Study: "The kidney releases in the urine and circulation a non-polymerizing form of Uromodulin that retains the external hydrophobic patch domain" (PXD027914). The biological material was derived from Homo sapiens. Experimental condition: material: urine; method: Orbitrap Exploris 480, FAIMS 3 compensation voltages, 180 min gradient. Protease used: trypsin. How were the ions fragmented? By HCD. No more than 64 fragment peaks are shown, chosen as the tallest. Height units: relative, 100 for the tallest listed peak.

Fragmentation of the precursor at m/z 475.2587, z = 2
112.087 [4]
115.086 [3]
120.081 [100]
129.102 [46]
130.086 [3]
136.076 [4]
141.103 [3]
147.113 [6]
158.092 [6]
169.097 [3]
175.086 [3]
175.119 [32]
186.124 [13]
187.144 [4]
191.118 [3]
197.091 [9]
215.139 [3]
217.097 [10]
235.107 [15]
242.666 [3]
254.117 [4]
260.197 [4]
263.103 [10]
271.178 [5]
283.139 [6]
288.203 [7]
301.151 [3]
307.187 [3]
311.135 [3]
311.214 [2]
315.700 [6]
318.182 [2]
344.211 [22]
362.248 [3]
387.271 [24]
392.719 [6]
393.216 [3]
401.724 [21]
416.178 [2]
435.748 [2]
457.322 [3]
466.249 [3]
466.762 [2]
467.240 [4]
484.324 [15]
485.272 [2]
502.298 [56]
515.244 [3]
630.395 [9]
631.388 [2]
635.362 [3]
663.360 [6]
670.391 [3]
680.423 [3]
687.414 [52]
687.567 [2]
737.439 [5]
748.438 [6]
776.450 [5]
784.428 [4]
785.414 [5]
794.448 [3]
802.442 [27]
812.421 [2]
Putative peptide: FDGKDVLR (99%)
PTMs: none
Precursor error: -0.0 ppm
Cleavages seen: 7 of 7
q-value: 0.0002
Source protein: Collagen alpha-1(XVIII) chain (COL18A1, P39060)
Residues: 1674-1681
Organism: Homo sapiens
Neutral mass: 948.503 Da
Peptide ends: one end was not made by the enzyme
Fragment matches:
imm. R-NH3	112.087
imm. F	120.081
y1-NH3	158.092
y1	175.119
int GK	186.124
a2	235.107
b2	263.103
y2-NH3	271.178
y2	288.203
int DGK	301.151
y5-NH3 2+	307.187
y5 2+	315.700
y6 2+	344.211
y3	387.271
y7-H2O 2+	392.719
y7-NH3 2+	393.216
y7 2+	401.724
int DGKD	416.178
precursor-H2O 2+	466.249
y4-NH3	485.272
y4	502.298
y5	630.395
y6-NH3	670.391
y6	687.414
y7-H2O	784.428
y7-NH3	785.414
y7	802.442